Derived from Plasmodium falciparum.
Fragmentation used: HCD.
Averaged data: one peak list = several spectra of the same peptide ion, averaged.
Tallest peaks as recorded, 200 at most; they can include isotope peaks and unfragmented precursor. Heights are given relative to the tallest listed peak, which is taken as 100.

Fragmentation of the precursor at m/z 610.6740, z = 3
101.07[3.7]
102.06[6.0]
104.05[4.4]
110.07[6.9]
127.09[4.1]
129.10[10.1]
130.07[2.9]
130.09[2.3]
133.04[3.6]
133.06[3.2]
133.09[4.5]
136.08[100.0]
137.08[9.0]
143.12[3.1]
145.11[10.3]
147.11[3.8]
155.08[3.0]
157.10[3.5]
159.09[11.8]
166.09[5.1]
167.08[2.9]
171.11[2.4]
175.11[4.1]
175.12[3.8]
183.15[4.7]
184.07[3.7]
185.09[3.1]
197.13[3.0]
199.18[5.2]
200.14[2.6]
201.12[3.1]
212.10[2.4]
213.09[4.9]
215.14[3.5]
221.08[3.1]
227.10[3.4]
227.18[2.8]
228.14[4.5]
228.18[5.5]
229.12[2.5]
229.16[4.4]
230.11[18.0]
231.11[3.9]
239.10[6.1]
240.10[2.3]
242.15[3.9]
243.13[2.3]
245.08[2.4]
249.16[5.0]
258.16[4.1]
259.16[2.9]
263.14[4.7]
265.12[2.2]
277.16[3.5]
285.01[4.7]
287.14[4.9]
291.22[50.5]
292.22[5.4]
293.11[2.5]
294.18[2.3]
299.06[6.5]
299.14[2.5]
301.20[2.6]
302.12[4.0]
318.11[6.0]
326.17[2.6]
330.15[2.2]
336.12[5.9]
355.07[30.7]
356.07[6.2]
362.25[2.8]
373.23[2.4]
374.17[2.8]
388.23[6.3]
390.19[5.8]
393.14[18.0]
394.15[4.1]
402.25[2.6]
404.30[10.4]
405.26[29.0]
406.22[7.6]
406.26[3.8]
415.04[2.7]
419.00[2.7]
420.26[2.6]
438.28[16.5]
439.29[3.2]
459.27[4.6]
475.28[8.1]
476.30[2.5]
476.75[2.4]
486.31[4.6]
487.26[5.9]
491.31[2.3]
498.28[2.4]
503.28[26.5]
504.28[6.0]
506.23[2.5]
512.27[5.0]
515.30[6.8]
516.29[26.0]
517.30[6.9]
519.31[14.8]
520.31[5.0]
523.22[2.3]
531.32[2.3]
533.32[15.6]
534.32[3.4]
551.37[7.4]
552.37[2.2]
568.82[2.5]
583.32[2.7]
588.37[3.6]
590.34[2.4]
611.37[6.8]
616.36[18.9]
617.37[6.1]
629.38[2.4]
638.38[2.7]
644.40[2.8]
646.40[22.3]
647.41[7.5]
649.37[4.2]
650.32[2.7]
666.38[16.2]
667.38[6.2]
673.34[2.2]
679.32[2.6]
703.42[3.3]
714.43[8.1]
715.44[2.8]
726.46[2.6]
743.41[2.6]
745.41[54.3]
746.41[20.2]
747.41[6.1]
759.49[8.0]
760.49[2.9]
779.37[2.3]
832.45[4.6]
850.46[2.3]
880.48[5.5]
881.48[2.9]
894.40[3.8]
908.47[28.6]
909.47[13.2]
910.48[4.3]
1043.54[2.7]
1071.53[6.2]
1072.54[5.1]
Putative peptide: [iTRAQ4plex]-MNLLEYYLLQNK[iTRAQ4plex]
Reliability: secure
Next best: none
PTMs: an iTRAQ 4-plex tag on the N-terminus and an iTRAQ 4-plex tag on K12
Molecular formula: C79[13C]6H136N18[15N]2O22S
Monoisotopic mass: 1829.0001 Da
Share of listed intensity explained: 55%
Residues the ladder does not order: M1-N2
Interpreted peaks:
291.22,y1 +K[iTRAQ4plex]
405.26,y2 +N
533.32,y3 +Q
646.40,y4 +L
759.49,y5 +L
390.19,b2 +[iTRAQ4plex]-MN
503.28,b3 +L
616.36,b4 +L
745.41,b5 +E
908.47,b6 +Y
1071.53,b7 +Y
388.23,y2-NH3
515.30,y3-H2O
516.29,y3-NH3
629.38,y4-NH3
475.28,a3
588.37,a4
880.48,a6
1043.54,a7
199.18,int(LL-CO)
200.14,int(NL-CO)
215.14,int(LE-CO)
227.18,int(LL)
228.14,int(NL)
242.15,int(LQ)
243.13,int(LE)
249.16,int(YL-CO)
265.12,int(EY-CO)
277.16,int(YL)
293.11,int(EY)
101.07,Imm-Q
102.06,Imm-E
104.05,Imm-M
136.08,Imm-Y
145.11,cleaved tag
137.08,Imm-Y isotope
292.22,y1 isotope
406.26,y2 isotope
504.28,b3 isotope
517.30,y3-NH3 isotope
534.32,y3 isotope
617.37,b4 isotope
647.41,y4 isotope
746.41,b5 isotope
747.41,b5 2nd isotope
760.49,y5 isotope
881.48,a6 isotope
909.47,b6 isotope
910.48,b6 2nd isotope
1072.54,b7 isotope